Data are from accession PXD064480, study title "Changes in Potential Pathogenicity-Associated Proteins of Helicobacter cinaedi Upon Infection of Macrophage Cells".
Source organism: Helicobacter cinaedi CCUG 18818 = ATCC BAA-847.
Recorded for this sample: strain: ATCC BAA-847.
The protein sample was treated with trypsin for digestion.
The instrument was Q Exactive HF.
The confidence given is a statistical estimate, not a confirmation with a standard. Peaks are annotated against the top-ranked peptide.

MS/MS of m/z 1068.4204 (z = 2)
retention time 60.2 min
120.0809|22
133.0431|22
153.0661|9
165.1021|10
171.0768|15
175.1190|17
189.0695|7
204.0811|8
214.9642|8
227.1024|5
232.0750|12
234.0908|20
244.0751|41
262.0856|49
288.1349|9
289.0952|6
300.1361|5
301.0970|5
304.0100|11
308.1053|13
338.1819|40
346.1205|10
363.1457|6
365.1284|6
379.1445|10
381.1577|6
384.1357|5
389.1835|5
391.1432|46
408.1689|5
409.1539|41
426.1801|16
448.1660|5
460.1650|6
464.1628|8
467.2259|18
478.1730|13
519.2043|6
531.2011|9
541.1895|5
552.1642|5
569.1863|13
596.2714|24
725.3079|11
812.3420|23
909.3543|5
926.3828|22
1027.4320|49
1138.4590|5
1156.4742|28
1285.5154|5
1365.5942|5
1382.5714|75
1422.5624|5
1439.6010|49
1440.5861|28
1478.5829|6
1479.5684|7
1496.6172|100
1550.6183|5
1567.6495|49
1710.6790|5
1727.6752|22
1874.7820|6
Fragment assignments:
120.0809	F immonium
133.0431	a(1)
175.1190	y(1)
204.0811	internal C(+57.02)A-CO
227.1024	internal PE
232.0750	internal C(+57.02)A
234.0908	a(2)
244.0751	b(2)-H2O
262.0856	b(2)
289.0952	internal C(+57.02)AG
308.1053	internal FC(+57.02)
338.1819	y(2)
346.1205	internal C(+57.02)AGG
379.1445	internal FC(+57.02)A
381.1577	a(3)
391.1432	b(3)-H2O
409.1539	b(3)
460.1650	internal NSEE
467.2259	y(3)
541.1895	a(4)
569.1863	b(4)
596.2714	y(4)
725.3079	y(5)
812.3420	y(6)
909.3543	y(7)-NH3
926.3828	y(7)
1027.4320	y(8)
1138.4590	y(9)-H2O
1156.4742	y(9)
1285.5154	y(10)
1382.5714	y(11)
1422.5624	y(12)-NH3
1439.6010	y(12)
1496.6172	y(13)
1550.6183	y(14)-NH3
1567.6495	y(14)
1727.6752	y(15)
ID: C(+57.02)TFC(+57.02)AGGPEETNSEEEYR
Chance of being right: 0.99
Mods: carbamidomethylation on C1 and carbamidomethylation on C4
Matched intensity: 80%
Backbone bonds with an ion: 16 of 17
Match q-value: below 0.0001
Protein: Formate dehydrogenase beta subunit (fdhB, A0AAI8MMX7)
Position in protein: 134-151
Observed mass: 2134.826 Da
Order not shown by the fragments: C1-T2